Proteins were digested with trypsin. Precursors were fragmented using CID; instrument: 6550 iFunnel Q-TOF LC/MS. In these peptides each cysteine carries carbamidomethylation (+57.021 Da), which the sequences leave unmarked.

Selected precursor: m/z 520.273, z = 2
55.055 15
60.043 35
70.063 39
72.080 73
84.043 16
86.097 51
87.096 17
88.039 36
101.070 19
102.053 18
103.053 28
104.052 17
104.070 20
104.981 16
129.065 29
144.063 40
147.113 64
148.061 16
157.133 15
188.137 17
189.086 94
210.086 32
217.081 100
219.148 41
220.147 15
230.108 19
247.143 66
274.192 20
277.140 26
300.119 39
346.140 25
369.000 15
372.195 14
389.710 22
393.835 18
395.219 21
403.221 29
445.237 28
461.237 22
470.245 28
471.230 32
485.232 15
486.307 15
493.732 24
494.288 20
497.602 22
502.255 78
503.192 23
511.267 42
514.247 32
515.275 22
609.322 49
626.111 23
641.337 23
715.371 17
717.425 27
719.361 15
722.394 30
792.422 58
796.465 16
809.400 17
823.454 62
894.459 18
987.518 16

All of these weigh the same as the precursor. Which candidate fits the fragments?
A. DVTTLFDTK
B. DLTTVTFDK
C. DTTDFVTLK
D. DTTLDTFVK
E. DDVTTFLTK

D fits best.

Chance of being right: 90%
Fragment annotation:
72.080 → immonium V
86.097 → immonium L/I
88.039 → a1
147.113 → y1
189.086 → a2
217.081 → b2
300.119 → b3-H2O
403.221 → y7-H2O++
494.288 → y4
511.267 → prec-H2O++
609.322 → y5
722.394 → y6
823.454 → y7